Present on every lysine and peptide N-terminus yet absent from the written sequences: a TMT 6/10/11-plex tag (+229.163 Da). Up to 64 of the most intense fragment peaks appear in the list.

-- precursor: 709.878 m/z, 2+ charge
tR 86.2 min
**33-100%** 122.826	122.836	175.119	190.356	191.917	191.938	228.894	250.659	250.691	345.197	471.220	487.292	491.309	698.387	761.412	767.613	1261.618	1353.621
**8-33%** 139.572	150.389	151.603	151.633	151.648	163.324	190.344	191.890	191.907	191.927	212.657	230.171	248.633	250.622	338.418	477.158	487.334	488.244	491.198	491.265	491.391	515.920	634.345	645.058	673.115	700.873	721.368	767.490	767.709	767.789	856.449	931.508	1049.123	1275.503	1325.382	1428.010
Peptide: DFAASPLPTDR, 99%
Modified residues: only the fixed ones
Elemental formula: C60[13C]4H100N15[15N]O20
Cleavages seen: 6 of 10
Order not fixed by the main ion series: F2-A3, P6-L7, P8-D10
Ions assigned:
175.119 → y1
488.244 → y4
698.387 → y6
856.449 → y8
345.197 → b1
634.345 → b4
721.368 → b5
931.508 → b7
471.220 → y4-NH3
700.873 → prec-H2O^2
230.171 → intact tag

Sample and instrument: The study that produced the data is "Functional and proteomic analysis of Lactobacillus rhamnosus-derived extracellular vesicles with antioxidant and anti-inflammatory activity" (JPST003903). The sample under study is from Lacticaseibacillus rhamnosus. Peptides were produced with trypsin as the protease. Acquired with HCD fragmentation.